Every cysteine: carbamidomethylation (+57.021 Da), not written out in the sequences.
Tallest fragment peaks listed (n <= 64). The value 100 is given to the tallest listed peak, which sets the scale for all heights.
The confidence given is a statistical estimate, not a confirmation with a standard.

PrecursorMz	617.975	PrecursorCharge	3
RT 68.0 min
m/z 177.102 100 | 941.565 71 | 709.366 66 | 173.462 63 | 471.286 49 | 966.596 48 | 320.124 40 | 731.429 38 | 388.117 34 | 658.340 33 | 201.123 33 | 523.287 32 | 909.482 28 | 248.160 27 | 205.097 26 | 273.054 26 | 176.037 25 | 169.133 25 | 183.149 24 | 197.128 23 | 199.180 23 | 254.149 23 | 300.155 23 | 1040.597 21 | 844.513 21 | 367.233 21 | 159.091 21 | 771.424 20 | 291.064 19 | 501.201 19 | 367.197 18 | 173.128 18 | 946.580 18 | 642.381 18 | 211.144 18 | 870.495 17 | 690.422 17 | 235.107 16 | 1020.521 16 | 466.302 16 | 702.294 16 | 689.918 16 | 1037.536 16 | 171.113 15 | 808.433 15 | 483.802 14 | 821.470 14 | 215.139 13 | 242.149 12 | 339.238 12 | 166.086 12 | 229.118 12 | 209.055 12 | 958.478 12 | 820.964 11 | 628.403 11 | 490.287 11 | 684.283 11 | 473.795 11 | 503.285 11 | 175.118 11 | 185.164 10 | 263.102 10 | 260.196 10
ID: ATDGEEVIQTVWGVGYK (prob. 0.90)
Mods: none
Molecular formula: C83H126N20O28
Explained intensity: 16%
Backbone bonds with an ion: 7 of 16
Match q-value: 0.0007
Residues the ladder does not order: A1-V7, G13-V14, G15-K17
Interpreted peaks: 367.197 = y3+ | 523.287 = y5+ | 709.366 = y6+ | 808.433 = y7+ | 909.482 = y8+ | 1037.536 = y9+ | 702.294 = b7+ | 1020.521 = y9-NH3+ | 684.283 = b7-H2O+ | 159.091 = Imm-W

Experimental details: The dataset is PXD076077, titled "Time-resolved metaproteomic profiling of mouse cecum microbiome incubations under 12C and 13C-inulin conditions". The digesting enzyme was trypsin. The fragmentation method was HCD, and the measurements were made on Orbitrap Fusion.